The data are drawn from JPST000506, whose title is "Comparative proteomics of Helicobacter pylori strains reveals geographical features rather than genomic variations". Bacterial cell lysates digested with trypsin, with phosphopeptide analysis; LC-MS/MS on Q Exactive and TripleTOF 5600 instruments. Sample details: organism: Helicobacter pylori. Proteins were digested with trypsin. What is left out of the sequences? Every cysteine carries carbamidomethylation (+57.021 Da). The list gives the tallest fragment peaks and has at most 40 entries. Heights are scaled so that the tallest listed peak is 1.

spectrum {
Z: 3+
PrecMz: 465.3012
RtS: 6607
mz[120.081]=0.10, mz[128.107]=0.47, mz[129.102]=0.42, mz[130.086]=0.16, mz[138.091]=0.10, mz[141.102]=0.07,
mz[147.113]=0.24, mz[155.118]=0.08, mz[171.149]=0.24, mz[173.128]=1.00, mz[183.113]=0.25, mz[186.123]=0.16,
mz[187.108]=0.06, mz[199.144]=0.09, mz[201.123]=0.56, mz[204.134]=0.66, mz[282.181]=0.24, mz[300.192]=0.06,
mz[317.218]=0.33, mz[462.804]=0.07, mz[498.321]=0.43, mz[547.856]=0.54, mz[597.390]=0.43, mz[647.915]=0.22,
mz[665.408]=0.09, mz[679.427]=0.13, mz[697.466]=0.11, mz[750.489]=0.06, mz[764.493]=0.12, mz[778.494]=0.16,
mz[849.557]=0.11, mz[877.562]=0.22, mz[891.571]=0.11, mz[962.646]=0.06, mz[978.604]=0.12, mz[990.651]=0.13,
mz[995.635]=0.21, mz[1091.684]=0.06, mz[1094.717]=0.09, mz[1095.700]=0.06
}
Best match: VTVVAARPGLIIGK, 99%
Modifications: none
Chemical formula: C64H116N18O16
Monoisotopic mass: 1392.8817 Da
Precursor error: +0.1 ppm
Intensity explained: 76%
Bond coverage: 9 of 13
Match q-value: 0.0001
Protein match: Small ribosomal subunit protein uS3 (rpsC, P56010)
Residues whose order the peaks leave open: A6-R7, P8-I11
Assignments: 129.102 is y1-H2O+, 130.086 is y1-NH3+, 147.113 is y1+, 171.149 is int VV-CO, 173.128 is a2+, 183.113 is b2-H2O+, 186.123 is y2-H2O+, 187.108 is y2-NH3+, 199.144 is int VV, 201.123 is b2+, 204.134 is y2+, 282.181 is b3-H2O+, 300.192 is b3+, 317.218 is y3+, 462.804 is y9++, 498.321 is y10++, 547.856 is y11++, 597.390 is y12++, 647.915 is y13++, 679.427 is b7-H2O+, 697.466 is y7+, 978.604 is y10-NH3+, 995.635 is y10+